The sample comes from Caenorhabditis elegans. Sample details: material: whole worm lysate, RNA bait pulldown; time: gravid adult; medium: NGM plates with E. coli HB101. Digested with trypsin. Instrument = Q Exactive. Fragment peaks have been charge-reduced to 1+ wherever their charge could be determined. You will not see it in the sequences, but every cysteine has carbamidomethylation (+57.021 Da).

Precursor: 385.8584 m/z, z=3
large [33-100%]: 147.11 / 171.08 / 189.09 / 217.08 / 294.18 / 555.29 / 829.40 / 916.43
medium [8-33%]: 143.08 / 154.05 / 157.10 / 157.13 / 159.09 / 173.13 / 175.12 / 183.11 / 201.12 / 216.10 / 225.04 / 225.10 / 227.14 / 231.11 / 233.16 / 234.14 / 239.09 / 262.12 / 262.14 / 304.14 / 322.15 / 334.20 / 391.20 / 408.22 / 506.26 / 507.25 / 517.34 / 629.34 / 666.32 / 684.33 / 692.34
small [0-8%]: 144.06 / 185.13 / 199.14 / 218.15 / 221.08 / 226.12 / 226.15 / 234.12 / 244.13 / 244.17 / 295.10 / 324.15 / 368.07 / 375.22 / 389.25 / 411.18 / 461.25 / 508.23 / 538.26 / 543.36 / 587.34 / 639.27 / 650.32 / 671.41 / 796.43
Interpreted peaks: b2 at 143.08 | y1 at 147.11 | immonium W at 159.09 | y2-H2O at 244.13 | internal PSH-H2O at 304.14 | internal PSH at 322.15 | y3 at 375.22 | internal SHW at 411.18 | y4 at 506.26 | y8(2+) at 507.25 | internal PSHW at 508.23 | internal PSHWM at 639.27 | y5 at 692.34 | y6 at 829.40 | y7 at 916.43
Candidate: AAPSHWMLDK
Confidence: high
Runners-up: nothing close
Mods: none | Formula: C52H78N14O14S | Mass error: -0.8 ppm | Backbone bonds with an ion: 7 of 9 | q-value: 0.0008 | Organism: Caenorhabditis elegans | Order not fixed by the main ion series: L8-D9